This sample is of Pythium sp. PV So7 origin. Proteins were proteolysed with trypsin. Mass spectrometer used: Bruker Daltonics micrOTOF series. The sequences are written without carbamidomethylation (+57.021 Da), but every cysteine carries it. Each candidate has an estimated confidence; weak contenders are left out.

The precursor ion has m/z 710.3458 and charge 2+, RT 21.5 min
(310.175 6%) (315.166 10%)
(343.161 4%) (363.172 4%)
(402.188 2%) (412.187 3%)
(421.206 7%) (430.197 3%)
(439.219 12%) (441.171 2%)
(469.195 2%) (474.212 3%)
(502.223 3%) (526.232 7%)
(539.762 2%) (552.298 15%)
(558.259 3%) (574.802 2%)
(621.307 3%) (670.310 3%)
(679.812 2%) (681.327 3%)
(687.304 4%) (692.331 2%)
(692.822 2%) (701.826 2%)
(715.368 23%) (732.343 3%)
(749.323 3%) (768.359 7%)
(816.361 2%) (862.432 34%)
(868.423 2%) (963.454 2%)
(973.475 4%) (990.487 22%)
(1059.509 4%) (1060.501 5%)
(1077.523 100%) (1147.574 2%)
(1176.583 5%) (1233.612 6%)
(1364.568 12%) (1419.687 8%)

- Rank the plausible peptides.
  ADGVSQFYIEYK, 0.99

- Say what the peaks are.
  310.175 is y2+, 315.166 is a4+, 343.161 is b4+, 412.187 is b5-H2O+, 421.206 is y3-H2O+, 430.197 is b5+, 439.219 is y3+, 526.232 is int(SQFY), 552.298 is y4+, 558.259 is b6+, 687.304 is b7-H2O+, 701.826 is precursor-NH3++, 715.368 is y5+, 862.432 is y6+, 963.454 is b9-H2O+, 973.475 is y7-NH3+, 990.487 is y7+, 1059.509 is y8-H2O+, 1060.501 is y8-NH3+, 1077.523 is y8+, 1176.583 is y9+, 1233.612 is y10+

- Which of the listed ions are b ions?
  b4, b5 and b6.